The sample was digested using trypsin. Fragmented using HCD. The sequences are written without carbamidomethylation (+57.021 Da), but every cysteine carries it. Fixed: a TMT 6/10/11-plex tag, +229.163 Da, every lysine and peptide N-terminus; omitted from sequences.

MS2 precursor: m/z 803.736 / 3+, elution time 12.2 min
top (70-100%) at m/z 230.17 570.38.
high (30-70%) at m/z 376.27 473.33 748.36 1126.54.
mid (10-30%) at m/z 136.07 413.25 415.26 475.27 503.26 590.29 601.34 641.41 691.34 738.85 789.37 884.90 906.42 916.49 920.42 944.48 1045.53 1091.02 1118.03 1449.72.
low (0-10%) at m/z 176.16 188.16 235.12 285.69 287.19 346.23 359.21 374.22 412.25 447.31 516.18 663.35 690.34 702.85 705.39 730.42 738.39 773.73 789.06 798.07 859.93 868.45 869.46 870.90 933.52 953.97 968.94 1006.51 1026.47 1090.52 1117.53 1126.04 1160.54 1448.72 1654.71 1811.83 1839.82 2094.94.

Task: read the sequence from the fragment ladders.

With a charge of 3+, the precursor at m/z 803.736 amounts to 2408.186 Da as a neutral molecule.

y-ion ladder, read starting at the C-terminus, from H2O plus a proton (19.018):
y1 376.27: +357.25 = K(+229.16)
y2 473.33: +97.06 = P
y3 570.38: +97.05 = P
y4 641.41: +71.03 = A
y6 933.52: +292.11 = a gap consistent with E + Y
From the final y ion to the full peptide (MH+): 1475.67 = an open gap

The b series is read from the N-terminus and starts from a proton (1.007):
b1 287.19: +286.18 = G with the terminal +229.16
b2 374.22: +87.03 = S
b3 503.26: +129.04 = E
b4 590.29: +87.03 = S
b5 691.34: +101.05 = T
b6 748.36: +57.02 = G
b8 944.48: +196.12 = a gap consistent with P + V
b9 1045.53: +101.05 = T
b? 1839.82: +794.29 = an open gap
How far from the last b ion to MH+ minus water? 551.36 = an open gap

The complement of y 933.52 lies 431.15 from b 1045.53: an open gap

These steps get as far as GSESTG[196.12]T[431.15][292.11]APPK, leaving the gaps open.

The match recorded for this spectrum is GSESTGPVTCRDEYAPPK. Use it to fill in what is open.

196.12: PV, 196.121 by calculation
431.15: C[+57.0215]RD, 431.159 by calculation
292.11: EY, 292.106 by calculation
Peptide mass: 2408.205 Da (calculated).

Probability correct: 99%
Identified fragments: 376.27 [y(1)], 473.33 [y(2)], 570.38 [y(3)], 285.69 [y(3)^2], 641.41 [y(4)], 933.52 [y(6)], 859.93 [y(13)^2], 953.97 [y(15)^2], 287.19 [b(1)], 374.22 [b(2)], 503.26 [b(3)], 590.29 [b(4)], 691.34 [b(5)], 748.36 [b(6)], 944.48 [b(8)], 1045.53 [b(9)], 738.85 [b(12)^2], 884.90 [b(14)^2], 1839.82 [b(15)], 920.42 [b(15)^2], 968.94 [b(16)^2], 916.49 [y(6)-NH3], 346.23 [a(2)], 475.27 [a(3)], 663.35 [a(5)], 1811.83 [a(15)], 798.07 [precursor-NH3^3], 136.07 [imm Y], 230.17 [whole tag]